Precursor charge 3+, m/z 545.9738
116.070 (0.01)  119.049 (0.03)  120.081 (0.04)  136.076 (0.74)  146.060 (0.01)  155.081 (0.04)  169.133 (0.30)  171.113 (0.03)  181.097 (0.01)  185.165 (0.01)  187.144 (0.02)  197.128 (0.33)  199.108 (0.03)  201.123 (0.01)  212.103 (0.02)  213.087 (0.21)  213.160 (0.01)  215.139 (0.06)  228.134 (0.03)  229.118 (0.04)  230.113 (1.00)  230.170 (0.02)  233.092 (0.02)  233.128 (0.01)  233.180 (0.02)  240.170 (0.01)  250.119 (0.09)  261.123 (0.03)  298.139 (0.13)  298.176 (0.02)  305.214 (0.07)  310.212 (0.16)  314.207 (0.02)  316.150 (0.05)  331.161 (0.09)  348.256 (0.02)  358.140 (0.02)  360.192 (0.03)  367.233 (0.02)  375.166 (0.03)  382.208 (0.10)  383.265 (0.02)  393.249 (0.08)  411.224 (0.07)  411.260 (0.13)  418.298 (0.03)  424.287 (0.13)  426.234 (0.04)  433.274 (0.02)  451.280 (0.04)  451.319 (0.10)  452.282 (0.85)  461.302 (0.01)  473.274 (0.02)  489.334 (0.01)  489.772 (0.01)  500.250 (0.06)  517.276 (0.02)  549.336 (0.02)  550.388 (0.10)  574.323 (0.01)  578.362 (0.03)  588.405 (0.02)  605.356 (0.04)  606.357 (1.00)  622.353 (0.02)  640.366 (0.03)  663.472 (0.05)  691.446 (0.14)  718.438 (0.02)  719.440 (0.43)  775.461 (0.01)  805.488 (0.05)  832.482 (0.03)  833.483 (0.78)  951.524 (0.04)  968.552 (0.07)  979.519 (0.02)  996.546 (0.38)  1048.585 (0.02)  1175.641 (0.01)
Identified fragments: 230.113 is y2+ +PN, 331.161 is y3+ +T, 640.366 is y6+ +PVL, 452.282 is b1+ +[+304.2071]-F, 549.336 is b2+ +P, 606.357 is b3+ +G, 719.440 is b4+ +I, 833.483 is b5+ +N, 996.546 is b6+ +Y, 212.103 is y2-H2O+, 213.087 is y2-NH3+, 426.234 is y4-H2O+, 622.353 is y6-H2O+, 979.519 is b6-NH3+, 1175.641 is b8-NH3+, 424.287 is a1+, 578.362 is a3+, 691.446 is a4+, 805.488 is a5+, 968.552 is a6+, 155.081 is int PG, 169.133 is int PV-CO, 171.113 is int GI, 181.097 is int TP-H2O, 185.165 is int VL-CO, 187.144 is int LT-CO, 197.128 is int PV, 199.108 is int TP, 213.160 is int VL, 215.139 is int LT, 228.134 is int IN, 233.128 is int YP-CO, 261.123 is int YP, 310.212 is int PVL, 314.207 is int VLT, 360.192 is int YPV, 375.166 is int NYP, 382.208 is int PGIN, 411.260 is int PVLT, 473.274 is int YPVL, 120.081 is imm. F, 136.076 is imm. Y, 305.214 is intact tag
Likeliest peptide: [+304.2071]-FPGINYPVLTPN
Chance of being right: 0.99
Could also be: none close
Molecular formula: C72[13C]7H119N15[15N]2O20
Mass error: +0.2 ppm
Share of listed intensity explained: 85%
Backbone bonds with an ion: 8 of 11
Source protein: Hydroxymethylglutaryl-CoA lyase, mitochondrial (Hmgcl, P97519)
Location: 98-109
Neutral mass: 1634.900 Da
Termini: one end was not made by the enzyme
Order not shown by the fragments: P7-L9, P11-N12

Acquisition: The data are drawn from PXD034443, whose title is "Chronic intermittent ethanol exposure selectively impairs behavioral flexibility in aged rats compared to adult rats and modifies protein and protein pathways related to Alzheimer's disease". Organism: Rattus norvegicus. Experimental condition: material: hippocampus; time: aged (70 weeks old at start); tmt mix: ethanol gavage and water gavage rats; fraction: 16. Digest: trypsin. Spectrometer: Q Exactive HF.